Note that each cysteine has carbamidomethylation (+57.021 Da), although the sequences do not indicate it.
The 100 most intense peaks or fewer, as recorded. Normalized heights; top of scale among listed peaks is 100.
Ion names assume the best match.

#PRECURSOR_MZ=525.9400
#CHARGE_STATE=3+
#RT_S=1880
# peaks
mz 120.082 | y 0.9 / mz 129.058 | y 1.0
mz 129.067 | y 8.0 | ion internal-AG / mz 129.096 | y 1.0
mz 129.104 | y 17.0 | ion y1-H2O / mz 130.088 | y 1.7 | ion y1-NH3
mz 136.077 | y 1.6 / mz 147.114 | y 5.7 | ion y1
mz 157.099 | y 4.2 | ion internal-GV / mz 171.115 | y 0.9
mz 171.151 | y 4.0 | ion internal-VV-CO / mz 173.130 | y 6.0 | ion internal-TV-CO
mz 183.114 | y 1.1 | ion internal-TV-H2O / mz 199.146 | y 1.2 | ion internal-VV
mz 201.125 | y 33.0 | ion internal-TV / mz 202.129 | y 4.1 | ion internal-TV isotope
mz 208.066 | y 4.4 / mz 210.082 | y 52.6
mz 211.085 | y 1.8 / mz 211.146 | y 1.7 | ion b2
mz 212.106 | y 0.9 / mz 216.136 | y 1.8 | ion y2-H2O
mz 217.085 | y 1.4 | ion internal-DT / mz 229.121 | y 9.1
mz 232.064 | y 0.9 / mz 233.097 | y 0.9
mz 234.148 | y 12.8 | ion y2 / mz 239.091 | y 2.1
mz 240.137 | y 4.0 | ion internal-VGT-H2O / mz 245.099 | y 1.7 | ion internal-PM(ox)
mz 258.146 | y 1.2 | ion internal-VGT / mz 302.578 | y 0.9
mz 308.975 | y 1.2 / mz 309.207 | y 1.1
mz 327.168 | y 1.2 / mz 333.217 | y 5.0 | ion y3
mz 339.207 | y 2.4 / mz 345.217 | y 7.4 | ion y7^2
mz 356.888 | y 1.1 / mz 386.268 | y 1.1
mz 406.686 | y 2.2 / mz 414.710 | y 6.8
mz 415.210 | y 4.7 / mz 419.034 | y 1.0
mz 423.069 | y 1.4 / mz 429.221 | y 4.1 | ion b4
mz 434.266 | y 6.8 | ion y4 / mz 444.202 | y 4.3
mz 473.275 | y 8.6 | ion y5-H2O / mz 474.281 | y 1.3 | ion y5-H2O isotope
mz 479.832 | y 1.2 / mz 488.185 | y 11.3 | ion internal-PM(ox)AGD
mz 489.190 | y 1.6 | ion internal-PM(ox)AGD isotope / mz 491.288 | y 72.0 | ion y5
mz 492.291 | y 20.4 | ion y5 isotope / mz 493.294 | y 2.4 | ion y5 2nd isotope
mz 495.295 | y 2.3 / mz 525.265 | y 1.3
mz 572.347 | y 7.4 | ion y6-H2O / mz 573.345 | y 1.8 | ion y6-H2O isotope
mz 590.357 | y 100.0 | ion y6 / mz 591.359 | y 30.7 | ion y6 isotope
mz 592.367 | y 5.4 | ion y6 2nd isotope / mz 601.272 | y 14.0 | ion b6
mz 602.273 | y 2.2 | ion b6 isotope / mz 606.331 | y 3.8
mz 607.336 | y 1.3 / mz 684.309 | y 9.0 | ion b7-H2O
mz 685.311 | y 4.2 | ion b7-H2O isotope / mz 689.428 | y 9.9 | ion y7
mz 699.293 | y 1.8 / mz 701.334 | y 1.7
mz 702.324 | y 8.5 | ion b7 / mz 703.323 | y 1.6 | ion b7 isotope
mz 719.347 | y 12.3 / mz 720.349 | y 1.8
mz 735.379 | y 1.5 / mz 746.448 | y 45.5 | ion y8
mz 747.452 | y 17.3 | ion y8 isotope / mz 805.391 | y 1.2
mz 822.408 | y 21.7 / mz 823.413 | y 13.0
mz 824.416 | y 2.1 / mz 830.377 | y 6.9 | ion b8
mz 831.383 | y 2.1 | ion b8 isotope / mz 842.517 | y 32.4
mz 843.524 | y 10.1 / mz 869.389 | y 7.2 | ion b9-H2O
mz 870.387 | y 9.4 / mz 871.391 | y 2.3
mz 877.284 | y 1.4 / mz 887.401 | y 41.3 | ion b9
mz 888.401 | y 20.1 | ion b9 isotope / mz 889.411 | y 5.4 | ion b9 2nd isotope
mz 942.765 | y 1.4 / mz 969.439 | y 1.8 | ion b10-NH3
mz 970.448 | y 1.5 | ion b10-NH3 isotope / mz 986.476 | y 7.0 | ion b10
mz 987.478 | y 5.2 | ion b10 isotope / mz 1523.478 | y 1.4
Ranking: {"IPM(ox)AGDTQGVVGTVSK": 0.99}
Calculated monoisotopic mass: 1574.7974 Da
Explained intensity: 72%
Bonds covered: 12 of 15
Source protein: Protein mono-ADP-ribosyltransferase PARP15 (PARP15, Q460N3)
Position in protein: 276-291
Taxon: Homo sapiens
Order not shown by the fragments: I1-P2, M3-A4, G5-D6

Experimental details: Origin (species): Homo sapiens. Digestion was done with trypsin. Tandem mass spectra were obtained by HCD.